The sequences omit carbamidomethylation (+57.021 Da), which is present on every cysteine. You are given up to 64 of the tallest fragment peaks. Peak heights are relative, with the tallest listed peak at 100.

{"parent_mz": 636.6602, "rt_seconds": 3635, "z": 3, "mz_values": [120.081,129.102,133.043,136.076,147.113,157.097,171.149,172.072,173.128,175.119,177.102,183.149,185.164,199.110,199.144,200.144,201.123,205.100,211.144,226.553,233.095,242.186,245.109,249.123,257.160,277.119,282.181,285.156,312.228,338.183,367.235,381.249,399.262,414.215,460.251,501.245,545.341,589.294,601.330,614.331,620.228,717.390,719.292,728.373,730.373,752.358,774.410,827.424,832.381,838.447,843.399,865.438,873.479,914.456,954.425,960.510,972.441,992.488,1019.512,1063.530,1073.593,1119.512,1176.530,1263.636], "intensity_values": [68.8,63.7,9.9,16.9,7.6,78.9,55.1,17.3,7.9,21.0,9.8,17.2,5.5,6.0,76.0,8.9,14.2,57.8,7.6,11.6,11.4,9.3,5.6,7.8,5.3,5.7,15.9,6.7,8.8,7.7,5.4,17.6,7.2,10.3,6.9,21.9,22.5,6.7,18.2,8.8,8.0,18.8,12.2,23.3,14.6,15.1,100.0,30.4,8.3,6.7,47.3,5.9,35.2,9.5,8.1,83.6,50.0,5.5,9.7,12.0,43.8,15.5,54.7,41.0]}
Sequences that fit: {"TMGNLKPFGPLYENAQK": "95%"}
Calculated mass: 1906.9611 Da | Share of listed intensity explained: 23% | Bonds covered: 8 of 16 | Source protein: Glutamate dehydrogenase (Ferpe_1357, H9UD41) | Location: 5-21 | Protein's organism: Fervidobacterium pennivorans | Neutral mass: 1906.959 Da | Peptide ends: one end was not made by the enzyme
Interpreted peaks:
ion	m/z
imm(F)	120.081
y1-H2O	129.102
a2	205.100
y11	1263.636
imm(Y)	136.076
y6	752.358
b2	233.095
y9	1019.512
y1	147.113
y4	460.251
y5	589.294
y15 2+	838.447
y7	865.438
y2-H2O	257.160

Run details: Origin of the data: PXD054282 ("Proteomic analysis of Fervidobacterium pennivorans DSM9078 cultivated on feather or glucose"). Sample organism: Fervidobacterium pennivorans DSM 9078. The sample: strain: DSM 9078; genome: CP003260. The peptides result from digestion with trypsin. The instrument in this experiment was Orbitrap Exploris 480.